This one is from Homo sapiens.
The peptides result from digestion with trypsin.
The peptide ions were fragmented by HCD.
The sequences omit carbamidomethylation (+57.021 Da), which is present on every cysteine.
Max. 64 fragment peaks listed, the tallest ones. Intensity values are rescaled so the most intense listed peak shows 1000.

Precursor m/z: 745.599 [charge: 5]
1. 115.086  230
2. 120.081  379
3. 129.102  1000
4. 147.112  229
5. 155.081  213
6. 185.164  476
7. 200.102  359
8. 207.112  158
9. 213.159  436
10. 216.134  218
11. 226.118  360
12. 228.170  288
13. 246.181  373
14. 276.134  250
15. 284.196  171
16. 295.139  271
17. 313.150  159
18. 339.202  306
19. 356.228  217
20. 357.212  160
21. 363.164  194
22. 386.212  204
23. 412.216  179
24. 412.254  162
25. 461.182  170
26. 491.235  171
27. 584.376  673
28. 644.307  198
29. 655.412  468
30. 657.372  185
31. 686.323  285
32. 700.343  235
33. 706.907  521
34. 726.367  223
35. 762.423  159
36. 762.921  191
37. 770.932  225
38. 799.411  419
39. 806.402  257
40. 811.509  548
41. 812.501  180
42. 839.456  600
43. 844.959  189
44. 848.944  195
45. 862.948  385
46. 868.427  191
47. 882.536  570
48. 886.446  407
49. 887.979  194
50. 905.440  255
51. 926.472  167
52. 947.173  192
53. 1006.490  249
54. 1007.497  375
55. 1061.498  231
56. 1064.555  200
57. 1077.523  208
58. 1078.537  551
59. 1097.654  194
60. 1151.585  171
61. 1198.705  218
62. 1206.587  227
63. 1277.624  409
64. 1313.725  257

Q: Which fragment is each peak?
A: 147.112 y1 | 246.181 y2 | 584.376 y5 | 655.412 y6 | 811.509 y8 | 882.536 y9 | 1097.654 y11 | 1198.705 y12 | 1313.725 y13 | 657.372 y13++ | 706.907 y14++ | 770.932 y15++ | 887.979 y17++ | 228.170 b2 | 686.323 b7 | 799.411 b8 | 886.446 b9 | 806.402 b16++ | 862.948 b17++ | 905.440 b26+++ | 129.102 y1-H2O | 356.228 y3-H2O | 357.212 y3-NH3 | 762.423 y15-NH3++ | 868.427 b9-H2O | 155.081 internal GP | 216.134 internal SK | 226.118 internal PQ | 276.134 internal FQ | 295.139 internal PQS-H2O | 313.150 internal PQS | 339.202 internal LPQ | 363.164 internal QSF | 120.081 immonium F | 762.921 y15-NH3++ isotope

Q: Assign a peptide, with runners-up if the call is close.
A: VKCSGPGLSPGMVRANLPQSFQVDTSKAGVAPLQVK - 99%

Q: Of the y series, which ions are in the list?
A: y1, y2, y5, y6, y8, y9, y11, y12, y13, y14, y15 and y17.

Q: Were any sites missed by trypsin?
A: missed=3; after K2, R14 and K27.

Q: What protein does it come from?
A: Filamin-A (FLNA, P21333), residues 1451 to 1486.